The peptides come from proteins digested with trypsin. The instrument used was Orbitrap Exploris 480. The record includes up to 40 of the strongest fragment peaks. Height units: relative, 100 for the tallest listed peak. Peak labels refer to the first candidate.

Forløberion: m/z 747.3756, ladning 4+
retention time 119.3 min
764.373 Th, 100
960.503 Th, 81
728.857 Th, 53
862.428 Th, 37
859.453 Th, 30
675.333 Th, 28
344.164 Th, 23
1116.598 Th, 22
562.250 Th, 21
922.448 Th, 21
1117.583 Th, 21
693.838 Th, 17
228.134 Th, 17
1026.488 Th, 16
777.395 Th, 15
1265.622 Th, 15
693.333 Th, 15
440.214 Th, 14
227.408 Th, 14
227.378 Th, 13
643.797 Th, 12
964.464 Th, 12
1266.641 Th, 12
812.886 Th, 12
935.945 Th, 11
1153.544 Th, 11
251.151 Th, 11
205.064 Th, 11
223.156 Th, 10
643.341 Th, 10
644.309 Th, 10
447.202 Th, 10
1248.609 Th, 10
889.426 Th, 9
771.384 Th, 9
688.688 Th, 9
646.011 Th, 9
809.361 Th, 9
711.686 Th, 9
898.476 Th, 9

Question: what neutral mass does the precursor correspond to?
Applying (m/z − 1.00728) × 4 yields 2985.473 Da.

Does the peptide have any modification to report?
Yes, list oxidation on M16.

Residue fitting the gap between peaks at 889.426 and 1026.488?
A difference of 137.062 is observed; it matches histidine (H), residue mass 137.059.

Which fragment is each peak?
562.250 (y4); 675.333 (y5); 859.453 (y7); 960.503 (y8); 1116.598 (y10); 251.151 (b2); 889.426 (b7); 1026.488 (b8); 643.797 (b10²⁺); 693.333 (b11²⁺); 728.857 (b12²⁺); 764.373 (b13²⁺); 812.886 (b14²⁺); 862.428 (b15²⁺); 935.945 (b16²⁺); 964.464 (b17²⁺); 771.384 (b21³⁺); 223.156 (a2); 205.064 (internal M[Oxidation]G); 344.164 (internal PVM[Oxidation]); 693.838 (b11²⁺ isotope)

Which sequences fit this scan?
  HLEFFNTHPYVAAPVM[Oxidation]GVTLALEEER [0.99]